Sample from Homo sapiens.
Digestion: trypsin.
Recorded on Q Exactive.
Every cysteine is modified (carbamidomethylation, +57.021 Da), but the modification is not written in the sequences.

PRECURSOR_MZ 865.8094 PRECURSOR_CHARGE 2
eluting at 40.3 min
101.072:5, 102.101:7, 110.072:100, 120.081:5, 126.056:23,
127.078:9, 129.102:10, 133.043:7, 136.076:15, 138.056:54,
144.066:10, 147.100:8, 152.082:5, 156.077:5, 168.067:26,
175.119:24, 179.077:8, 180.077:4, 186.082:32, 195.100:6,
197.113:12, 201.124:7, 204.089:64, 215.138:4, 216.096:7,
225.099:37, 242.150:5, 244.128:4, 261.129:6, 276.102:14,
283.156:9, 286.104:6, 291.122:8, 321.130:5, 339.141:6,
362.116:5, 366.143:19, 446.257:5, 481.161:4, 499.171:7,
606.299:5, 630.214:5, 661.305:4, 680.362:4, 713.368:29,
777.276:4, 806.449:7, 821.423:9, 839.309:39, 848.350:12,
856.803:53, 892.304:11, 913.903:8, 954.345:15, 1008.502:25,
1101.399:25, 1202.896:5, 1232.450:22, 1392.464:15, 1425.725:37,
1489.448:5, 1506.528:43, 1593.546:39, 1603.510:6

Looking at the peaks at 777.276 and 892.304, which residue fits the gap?
The residue matching the gap of 115.028 is aspartate (D), residue mass 115.027.

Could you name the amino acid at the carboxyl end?
It is arginine (R).

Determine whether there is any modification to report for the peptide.
No, there is none to report.

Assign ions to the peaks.
- 175.119: y1 +R
- 839.309: y6
- 954.345: y7 +D
- 1101.399: y8 +F
- 1232.450: y9 +M
- 1392.464: y10 +C
- 1506.528: y11 +N
- 1593.546: y12 +S
- 225.099: b2 +HS
- 339.141: b3 +N
- 499.171: b4 +C
- 630.214: b5 +M
- 777.276: b6 +F
- 892.304: b7 +D
- 321.130: b3-H2O
- 481.161: b4-H2O
- 856.803: precursor-H2O^2
- 110.072: Imm-H
- 120.081: Imm-F
- 133.043: Imm-C(cam)

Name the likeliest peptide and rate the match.
HSNCMFDTCNCER
Confidence: confident

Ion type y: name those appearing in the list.
y1, y6, y7, y8, y9, y10, y11 and y12.